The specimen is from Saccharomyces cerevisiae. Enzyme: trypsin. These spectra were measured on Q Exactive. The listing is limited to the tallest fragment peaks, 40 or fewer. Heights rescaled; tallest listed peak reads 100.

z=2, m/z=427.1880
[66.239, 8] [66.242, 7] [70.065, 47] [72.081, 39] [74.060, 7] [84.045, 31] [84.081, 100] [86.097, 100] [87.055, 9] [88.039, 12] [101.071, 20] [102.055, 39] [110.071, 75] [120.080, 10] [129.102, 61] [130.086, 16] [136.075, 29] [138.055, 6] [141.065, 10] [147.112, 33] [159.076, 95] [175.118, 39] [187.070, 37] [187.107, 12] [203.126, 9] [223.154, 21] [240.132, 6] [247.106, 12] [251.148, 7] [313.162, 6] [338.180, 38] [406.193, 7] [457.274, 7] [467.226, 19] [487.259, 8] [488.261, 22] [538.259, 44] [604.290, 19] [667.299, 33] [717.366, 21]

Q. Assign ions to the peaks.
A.
175.118,y1 +R
338.180,y2 +Y
467.226,y3 +E
538.259,y4 +A
667.299,y5 +E
187.070,b2 +DA
88.039,a1
159.076,a2
84.045,immonium E-H2O
102.055,immonium E
136.075,immonium Y

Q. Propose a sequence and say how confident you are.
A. DAEAEYR, near certain, 99%

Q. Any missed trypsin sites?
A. No site was missed.

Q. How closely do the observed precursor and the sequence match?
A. Error in ppm: +0.1 (calculated m/z 427.1880).

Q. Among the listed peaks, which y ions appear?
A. y1, y2, y3, y4 and y5.